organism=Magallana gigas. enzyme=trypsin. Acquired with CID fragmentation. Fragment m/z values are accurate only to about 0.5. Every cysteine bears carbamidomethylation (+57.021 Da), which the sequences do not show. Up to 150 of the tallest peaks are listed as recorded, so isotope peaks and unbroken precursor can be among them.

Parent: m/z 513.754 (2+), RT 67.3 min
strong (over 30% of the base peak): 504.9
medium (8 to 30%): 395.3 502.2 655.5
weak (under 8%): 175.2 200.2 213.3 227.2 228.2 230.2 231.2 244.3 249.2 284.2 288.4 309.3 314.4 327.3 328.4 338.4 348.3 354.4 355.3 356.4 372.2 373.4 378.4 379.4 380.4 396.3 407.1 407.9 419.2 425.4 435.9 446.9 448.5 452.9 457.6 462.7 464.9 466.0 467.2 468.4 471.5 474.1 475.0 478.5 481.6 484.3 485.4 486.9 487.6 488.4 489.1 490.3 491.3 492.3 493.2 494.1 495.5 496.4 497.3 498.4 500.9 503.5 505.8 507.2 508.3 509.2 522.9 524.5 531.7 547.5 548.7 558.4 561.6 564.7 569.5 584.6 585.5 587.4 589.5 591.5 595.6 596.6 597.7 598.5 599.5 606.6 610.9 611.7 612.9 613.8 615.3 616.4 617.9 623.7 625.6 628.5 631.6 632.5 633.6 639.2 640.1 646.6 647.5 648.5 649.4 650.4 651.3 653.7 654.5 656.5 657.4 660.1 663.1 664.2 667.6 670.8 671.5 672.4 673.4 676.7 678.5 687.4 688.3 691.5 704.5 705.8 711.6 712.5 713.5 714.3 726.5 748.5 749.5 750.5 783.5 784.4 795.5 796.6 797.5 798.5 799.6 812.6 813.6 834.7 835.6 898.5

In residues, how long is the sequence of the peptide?
Residue count: 9.

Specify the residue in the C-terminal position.
Arginine (R).

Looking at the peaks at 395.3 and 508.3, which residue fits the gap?
The residue mass of leucine or isoleucine (L/I) is 113.1, which matches the gap of 113.0.

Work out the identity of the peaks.
504.9 = precursor-H2O^2 | 395.3 = y_3 | 502.2 = b_5-NH3 | 655.5 = y_5 | 508.3 = y_4 | 615.3 = b_6-NH3 | 355.3 = b_4-NH3 | 656.5 = y_5+i | 783.5 = y_7 | 396.3 = y_3+i | 490.3 = y_4-H2O | 616.4 = b_6-NH3+i | 784.4 = y_7+i | 509.2 = y_4+i | 356.4 = b_4-NH3+i

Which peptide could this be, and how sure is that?
1. QDGAFLGYR 0.99

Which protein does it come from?
non-specific serine/threonine protein kinase (A0A8W8I6P8), residues 35 to 43; it is shared, with other genes numbering 1.

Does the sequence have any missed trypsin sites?
No, none.

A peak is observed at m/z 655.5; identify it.
The ion y_5 accounts for m/z 655.5: the last 5 residues (FLGYR), charge 1+.